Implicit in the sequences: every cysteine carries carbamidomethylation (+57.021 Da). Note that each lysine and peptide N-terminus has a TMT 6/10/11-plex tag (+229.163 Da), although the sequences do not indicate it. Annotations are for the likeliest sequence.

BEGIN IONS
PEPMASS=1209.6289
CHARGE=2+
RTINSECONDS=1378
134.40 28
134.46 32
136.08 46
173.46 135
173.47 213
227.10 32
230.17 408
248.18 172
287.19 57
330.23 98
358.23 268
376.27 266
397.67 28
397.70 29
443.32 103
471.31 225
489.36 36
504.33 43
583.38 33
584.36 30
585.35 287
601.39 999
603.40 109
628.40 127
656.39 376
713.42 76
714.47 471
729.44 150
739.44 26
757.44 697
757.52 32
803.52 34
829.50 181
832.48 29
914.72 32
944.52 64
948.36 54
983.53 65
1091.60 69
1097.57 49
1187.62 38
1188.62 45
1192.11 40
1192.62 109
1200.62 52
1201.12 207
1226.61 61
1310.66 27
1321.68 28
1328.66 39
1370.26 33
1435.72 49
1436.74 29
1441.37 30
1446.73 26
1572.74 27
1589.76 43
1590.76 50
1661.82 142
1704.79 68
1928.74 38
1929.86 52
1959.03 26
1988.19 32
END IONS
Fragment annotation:
mz,ion
227.10,internal PE
230.17,intact tag
287.19,b(1)
330.23,a(2)
358.23,b(2)
376.27,y(1)
443.32,a(3)
471.31,b(3)
504.33,y(2)
583.38,y(3)-H2O
584.36,y(3)-NH3
585.35,b(4)
601.39,y(3)
628.40,a(5)
656.39,b(5)
714.47,y(4)
729.44,a(6)
757.44,b(6)
829.50,y(5)
944.52,y(6)
983.53,b(8)
1091.60,y(7)
1097.57,b(9)
1200.62,precursor-H2O²⁺
1201.12,precursor-NH3²⁺
1226.61,b(10)
1321.68,y(9)
1435.72,y(10)
1572.74,b(13)-NH3
1589.76,b(13)
1590.76,b(13) iso1
1661.82,y(12)
1704.79,b(14)
Match: GAINATPENETFDDLPQK [firm, 99%]
Modified residues: only the fixed ones
Calculated mass: 2417.2480 Da
Mass error: -2.0 ppm
Cleavages seen: 16 of 17
Protein match: aldehyde dehydrogenase (NAD(+)) (CTHT_0031090, G0S486)
Position in protein: 328-345
Organism: Chaetomium thermophilum
Precursor neutral mass: 2417.243 Da
Stretches of unproven order: P7-E8

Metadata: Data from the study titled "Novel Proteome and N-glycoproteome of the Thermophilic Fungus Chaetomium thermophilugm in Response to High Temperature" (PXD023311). The sample is from Thermochaetoides thermophila. The sample: strain: CGMCC 3.17990; material: mycelium; medium: CCM medium; time: 3 days growth; temperature: 30, 50 and 55 °C mixed in one TMT set; fraction: 6. The protease used was trypsin. Spectra from Q Exactive Plus, fragmentation method HCD.